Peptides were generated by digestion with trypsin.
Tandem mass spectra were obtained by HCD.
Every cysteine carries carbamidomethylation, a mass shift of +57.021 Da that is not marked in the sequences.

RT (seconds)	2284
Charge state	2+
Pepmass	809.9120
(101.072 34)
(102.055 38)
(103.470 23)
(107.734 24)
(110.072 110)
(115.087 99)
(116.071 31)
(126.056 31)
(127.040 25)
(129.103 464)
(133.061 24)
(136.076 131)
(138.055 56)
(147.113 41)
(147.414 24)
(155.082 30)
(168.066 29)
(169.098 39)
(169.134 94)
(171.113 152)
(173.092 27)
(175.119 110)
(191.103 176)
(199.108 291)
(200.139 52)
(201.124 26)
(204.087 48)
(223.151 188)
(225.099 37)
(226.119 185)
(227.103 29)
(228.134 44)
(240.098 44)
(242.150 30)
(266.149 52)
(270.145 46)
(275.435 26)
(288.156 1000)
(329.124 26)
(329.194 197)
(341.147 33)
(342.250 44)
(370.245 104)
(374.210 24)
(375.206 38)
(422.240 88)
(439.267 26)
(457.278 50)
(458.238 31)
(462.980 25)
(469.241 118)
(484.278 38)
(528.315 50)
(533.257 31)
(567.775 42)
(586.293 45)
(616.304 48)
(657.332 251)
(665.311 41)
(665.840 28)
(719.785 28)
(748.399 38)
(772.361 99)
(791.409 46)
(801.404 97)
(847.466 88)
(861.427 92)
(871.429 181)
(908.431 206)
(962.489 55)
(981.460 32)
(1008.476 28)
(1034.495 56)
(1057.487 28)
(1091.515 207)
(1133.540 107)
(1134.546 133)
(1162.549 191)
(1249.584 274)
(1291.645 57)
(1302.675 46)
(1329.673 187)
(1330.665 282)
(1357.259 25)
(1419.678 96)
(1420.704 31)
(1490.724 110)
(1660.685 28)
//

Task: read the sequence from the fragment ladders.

Precursor neutral mass is 1617.809 Da (m/z 809.9120, charge state 2+).

The y series goes from the C-terminus, and its starting value is water plus a proton (19.018):
y1 175.119: +156.101 = R
y3 329.194: +154.075 = maybe G + P; order not shown
y4 458.238: +129.044 = E
y(n) 586.293: +128.055 = maybe Q, or A + G; order not shown
y(n) 657.332: +71.039 = A
y(n) 772.361: +115.029 = D
y(n) 871.429: +99.068 = V
y(n) 1034.495: +163.066 = Y
y(n) 1091.515: +57.020 = G
y(n) 1162.549: +71.034 = A
y(n) 1249.584: +87.035 = S
y(n) 1419.678: +170.094 = maybe A + V, or G + L/I; order not shown
y(n) 1490.724: +71.046 = A
Beyond the last y ion, up to the whole peptide (MH+): 128.09 = K

b series from the N-terminal end, starting value H+ (1.007):
b2 200.139: +199.132 = maybe A + K; order not shown
b4 370.245: +170.106 = maybe A + V, or G + L/I; order not shown
b5 457.278: +87.033 = S
b6 528.315: +71.037 = A
b8 748.399: +220.084 = maybe G + Y; order not shown
b9 847.466: +99.067 = V
b10 962.489: +115.023 = D

These steps get as far as KA{170.106}SAGYVDA{128.055}E{154.075}R, leaving the gaps open.

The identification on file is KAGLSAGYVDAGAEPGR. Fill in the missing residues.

The gap of 170.106 is GL, calculated 170.106.
The gap of 128.055 is GA, calculated 128.059.
The gap of 154.075 is PG, calculated 154.074.
Calculated mass 1617.811 Da; observed 1617.809 Da.

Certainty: secure, 99%
Annotated peaks:
175.119,y1
329.194,y3
458.238,y4
586.293,y6
657.332,y7
772.361,y8
871.429,y9
1034.495,y10
1091.515,y11
1162.549,y12
1249.584,y13
1419.678,y15
1490.724,y16
200.139,b2
370.245,b4
457.278,b5
528.315,b6
748.399,b8
847.466,b9
962.489,b10
439.267,b5-H2O
342.250,a4
801.404,precursor-NH3(2+)
242.150,int AGL
102.055,immonium E
136.076,immonium Y